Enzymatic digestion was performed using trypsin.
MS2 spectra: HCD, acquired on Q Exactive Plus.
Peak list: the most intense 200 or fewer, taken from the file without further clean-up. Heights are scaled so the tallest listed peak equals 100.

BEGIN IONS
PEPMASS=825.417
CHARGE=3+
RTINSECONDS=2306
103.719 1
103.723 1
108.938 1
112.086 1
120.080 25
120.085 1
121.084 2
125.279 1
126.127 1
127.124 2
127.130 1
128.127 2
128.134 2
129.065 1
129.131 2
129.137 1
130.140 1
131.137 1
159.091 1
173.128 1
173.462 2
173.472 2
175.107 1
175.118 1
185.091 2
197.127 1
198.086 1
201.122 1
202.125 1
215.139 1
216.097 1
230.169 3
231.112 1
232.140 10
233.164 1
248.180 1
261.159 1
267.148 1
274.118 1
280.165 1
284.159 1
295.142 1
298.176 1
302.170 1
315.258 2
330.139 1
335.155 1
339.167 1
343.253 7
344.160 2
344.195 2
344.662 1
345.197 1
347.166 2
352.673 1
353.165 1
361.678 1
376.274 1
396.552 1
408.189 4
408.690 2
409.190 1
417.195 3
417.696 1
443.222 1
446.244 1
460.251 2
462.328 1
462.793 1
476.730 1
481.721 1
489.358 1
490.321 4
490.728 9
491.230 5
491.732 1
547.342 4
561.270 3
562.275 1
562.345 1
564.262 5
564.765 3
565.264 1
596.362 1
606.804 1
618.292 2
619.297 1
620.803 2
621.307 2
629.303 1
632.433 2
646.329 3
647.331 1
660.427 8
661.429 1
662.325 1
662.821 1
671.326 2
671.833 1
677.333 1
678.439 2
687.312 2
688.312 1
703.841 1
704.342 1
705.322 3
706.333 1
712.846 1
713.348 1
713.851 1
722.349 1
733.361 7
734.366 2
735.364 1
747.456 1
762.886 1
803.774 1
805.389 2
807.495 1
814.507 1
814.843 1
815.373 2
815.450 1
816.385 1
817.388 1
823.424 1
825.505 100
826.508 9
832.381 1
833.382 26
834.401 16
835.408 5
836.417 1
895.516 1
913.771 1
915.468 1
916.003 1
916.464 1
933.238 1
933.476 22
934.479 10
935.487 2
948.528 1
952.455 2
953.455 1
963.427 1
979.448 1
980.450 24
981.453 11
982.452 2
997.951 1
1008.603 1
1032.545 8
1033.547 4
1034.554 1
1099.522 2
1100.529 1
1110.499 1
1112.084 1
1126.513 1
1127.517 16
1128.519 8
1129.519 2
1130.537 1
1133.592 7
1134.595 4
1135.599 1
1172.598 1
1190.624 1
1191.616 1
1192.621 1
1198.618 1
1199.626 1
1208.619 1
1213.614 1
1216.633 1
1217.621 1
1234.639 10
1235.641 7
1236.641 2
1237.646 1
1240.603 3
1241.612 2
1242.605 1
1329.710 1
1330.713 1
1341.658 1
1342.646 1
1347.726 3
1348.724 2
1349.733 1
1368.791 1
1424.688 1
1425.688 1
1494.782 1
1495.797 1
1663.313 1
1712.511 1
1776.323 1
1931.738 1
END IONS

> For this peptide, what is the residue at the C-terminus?
Arginine, R.

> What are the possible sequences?
[+229.1629]-DTN[+0.9840]GSQFFITTVVTSWLDGR (confidence 0.99)

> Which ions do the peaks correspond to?
833.382 b6+, 120.080 imm. F, 980.450 b7+, 933.476 y8+, 1127.517 b8+, 834.401 y7+, 981.453 b7+ isotope, 1234.639 y11+, 934.479 y8+ isotope, 232.140 y2+, 1128.519 b8+ isotope, 1032.545 y9+, 733.361 y6+, 1133.592 y10+, 1235.641 y11+ isotope, 835.408 y7+ isotope, 1033.547 y9+ isotope, 1134.595 y10+ isotope, 230.169 cleaved tag, 646.329 y5+, 561.270 b3+, 1240.603 b9+, 1347.726 y12+, 705.322 b5+, 982.452 b7+ 2nd isotope, 952.455 a7+, 618.292 b4+, 734.366 y6+ isotope, 128.134 reporter, 687.312 b5-H2O+, 1241.612 b9+ isotope, 121.084 imm. F isotope, 1348.724 y12+ isotope, 129.131 reporter, 347.166 y3+, 1099.522 a8+, 815.373 b6-H2O+, 805.389 a6+, 128.127 reporter, 935.487 y8+ 2nd isotope, 1129.519 b8+ 2nd isotope, 127.124 reporter, 1236.641 y11+ 2nd isotope, 460.251 y4+, 126.127 reporter, 129.137 reporter, 1135.599 y10+ 2nd isotope, 647.331 y5+ isotope, 130.140 reporter, 175.118 y1+, 127.130 reporter, 201.122 TV internal, 159.091 imm. W, 284.159 TTV-H2O internal, 173.128 TV-CO internal, 233.164 FI-CO internal, 267.148 FF-CO internal, 1424.688 b11-H2O+, 131.137 reporter, 1034.554 y9+ 2nd isotope, 915.468 y8-H2O+, 836.417 y7+ 2nd isotope, 1341.658 b10+, 1495.797 y13+ isotope, 1100.529 a8+ isotope, 1349.733 y12+ 2nd isotope, 274.118 SW internal, 1242.605 b9+ 2nd isotope, 735.364 y6+ 2nd isotope, 916.464 y8-H2O+ isotope, 197.127 IT-H2O internal, 1237.646 y11+ 3rd isotope, 215.139 IT internal, 677.333 a5+, 261.159 FI internal, 330.139 y3-NH3+, 1217.621 y11-NH3+, 629.303 y5-NH3+, 619.297 b4+ isotope, 963.427 b7-NH3+, 1216.633 y11-H2O+, 953.455 a7+ isotope, 446.244 b2+, 1494.782 y13+, 443.222 y4-NH3+, 1110.499 b8-NH3+, 295.142 FF internal, 1330.713 y12-H2O+ isotope, 302.170 TTV internal, 198.086 SQ-H2O internal, 1329.710 y12-H2O+, 112.086 imm. R-NH3, 562.275 b3+ isotope, 1425.688 b11-H2O+ isotope, 688.312 b5-H2O+ isotope, 216.097 SQ internal

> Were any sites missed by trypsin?
No.

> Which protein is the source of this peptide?
Peptidyl-prolyl cis-trans isomerase (CTHT_0027920, G0S7F1, Chaetomium thermophilum), residues 137 to 156.

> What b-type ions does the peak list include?
b2, b3, b4, b5, b6, b7, b8, b9 and b10.